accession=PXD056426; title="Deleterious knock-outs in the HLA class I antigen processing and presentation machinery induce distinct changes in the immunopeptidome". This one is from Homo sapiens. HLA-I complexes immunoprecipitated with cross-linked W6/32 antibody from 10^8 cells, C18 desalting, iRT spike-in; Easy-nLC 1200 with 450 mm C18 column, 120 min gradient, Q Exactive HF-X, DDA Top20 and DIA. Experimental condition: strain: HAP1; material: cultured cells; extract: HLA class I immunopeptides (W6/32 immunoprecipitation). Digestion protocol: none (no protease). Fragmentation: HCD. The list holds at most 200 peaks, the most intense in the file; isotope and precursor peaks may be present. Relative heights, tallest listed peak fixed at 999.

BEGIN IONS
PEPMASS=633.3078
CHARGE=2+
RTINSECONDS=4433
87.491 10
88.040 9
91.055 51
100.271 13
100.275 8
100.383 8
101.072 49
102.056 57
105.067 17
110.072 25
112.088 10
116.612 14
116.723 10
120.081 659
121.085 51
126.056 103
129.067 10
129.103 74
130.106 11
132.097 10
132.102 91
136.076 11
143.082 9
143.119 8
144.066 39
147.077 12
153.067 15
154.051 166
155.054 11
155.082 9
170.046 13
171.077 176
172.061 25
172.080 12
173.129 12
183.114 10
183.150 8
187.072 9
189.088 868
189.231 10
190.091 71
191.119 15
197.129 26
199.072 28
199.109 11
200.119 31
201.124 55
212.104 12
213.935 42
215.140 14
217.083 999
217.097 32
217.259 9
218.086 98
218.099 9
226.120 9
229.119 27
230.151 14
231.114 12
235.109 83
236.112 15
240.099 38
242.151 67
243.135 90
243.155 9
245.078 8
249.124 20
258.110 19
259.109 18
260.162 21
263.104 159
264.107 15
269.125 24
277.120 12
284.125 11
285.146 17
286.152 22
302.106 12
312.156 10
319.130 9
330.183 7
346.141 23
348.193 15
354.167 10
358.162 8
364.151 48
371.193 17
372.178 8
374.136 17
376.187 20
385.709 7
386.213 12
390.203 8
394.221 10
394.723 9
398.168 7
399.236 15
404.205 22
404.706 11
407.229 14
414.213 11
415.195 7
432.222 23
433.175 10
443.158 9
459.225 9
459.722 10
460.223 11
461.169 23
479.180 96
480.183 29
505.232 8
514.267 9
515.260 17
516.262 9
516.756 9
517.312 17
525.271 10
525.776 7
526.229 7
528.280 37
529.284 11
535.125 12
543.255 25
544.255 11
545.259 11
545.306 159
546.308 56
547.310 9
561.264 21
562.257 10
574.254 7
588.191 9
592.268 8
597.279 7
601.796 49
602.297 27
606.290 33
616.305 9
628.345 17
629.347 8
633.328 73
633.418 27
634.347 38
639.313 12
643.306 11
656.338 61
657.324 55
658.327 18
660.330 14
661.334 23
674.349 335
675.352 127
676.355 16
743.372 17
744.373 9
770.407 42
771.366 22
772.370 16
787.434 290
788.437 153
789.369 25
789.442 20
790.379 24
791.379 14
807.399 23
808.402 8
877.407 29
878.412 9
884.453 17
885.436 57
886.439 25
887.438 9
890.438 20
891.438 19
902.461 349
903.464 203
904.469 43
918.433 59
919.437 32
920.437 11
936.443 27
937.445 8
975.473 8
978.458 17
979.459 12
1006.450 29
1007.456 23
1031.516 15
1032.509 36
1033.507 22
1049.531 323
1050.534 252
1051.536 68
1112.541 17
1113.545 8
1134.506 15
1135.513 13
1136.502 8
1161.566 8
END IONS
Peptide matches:
1. SEFDIEREQL (very strong, 99%)
Modifications: none | Formula: C54H84N14O21 | Protein's organism: Homo sapiens | Order taken from the database: S1-E2
Peak assignments: 132.10 y1, 260.16 y2, 545.31 y4, 674.35 y5, 787.43 y6, 394.22 y6++, 902.46 y7, 1049.53 y8, 525.27 y8++, 217.08 b2, 364.15 b3, 479.18 b4, 592.27 b5, 877.41 b7, 1006.45 b8, 1134.51 b9, 242.15 y2-H2O, 243.14 y2-NH3, 371.19 y3-H2O, 372.18 y3-NH3, 528.28 y4-NH3, 656.34 y5-H2O, 657.32 y5-NH3, 770.41 y6-NH3, 385.71 y6-NH3++, 884.45 y7-H2O, 885.44 y7-NH3, 1031.52 y8-H2O, 1032.51 y8-NH3, 516.76 y8-NH3++, 199.07 b2-H2O, 346.14 b3-H2O, 461.17 b4-H2O, 574.25 b5-H2O, 189.09 a2, 978.46 a8, 201.12 int(DI-CO), 229.12 int(DI), 235.11 int(FD-CO), 240.10 int(EQ-H2O), 249.12 int(EF-CO), 258.11 int(EQ), 259.11 int(EF-H2O), 263.10 int(FD), 277.12 int(EF), 286.15 int(ER), 358.16 int(DIE), 376.19 int(FDI), 399.24 int(IER), 414.21 int(REQ), 415.20 int(ERE), 505.23 int(EFDI), 514.27 int(DIER), 543.26 int(EREQ), 88.04 immonium D, 101.07 immonium Q, 102.06 immonium E, 112.09 immonium R-NH3, 120.08 immonium F, 121.09 immonium F isotope, 190.09 a2 isotope, 218.09 b2 isotope, 236.11 int(FD-CO) isotope, 243.16 y2-H2O isotope, 264.11 int(FD) isotope, 394.72 y6++ isotope, 480.18 b4 isotope, 525.78 y8++ isotope, 529.28 y4-NH3 isotope, 544.26 int(EREQ) isotope, 546.31 y4 isotope, 547.31 y4 2nd isotope, 658.33 y5-NH3 isotope, 675.35 y5 isotope, 676.36 y5 2nd isotope, 788.44 y6 isotope, 789.44 y6 2nd isotope, 878.41 b7 isotope, 886.44 y7-NH3 isotope, 887.44 y7-NH3 2nd isotope, 903.46 y7 isotope, 904.47 y7 2nd isotope, 979.46 a8 isotope, 1007.46 b8 isotope, 1033.51 y8-NH3 isotope, 1050.53 y8 isotope, 1051.54 y8 2nd isotope, 1135.51 b9 isotope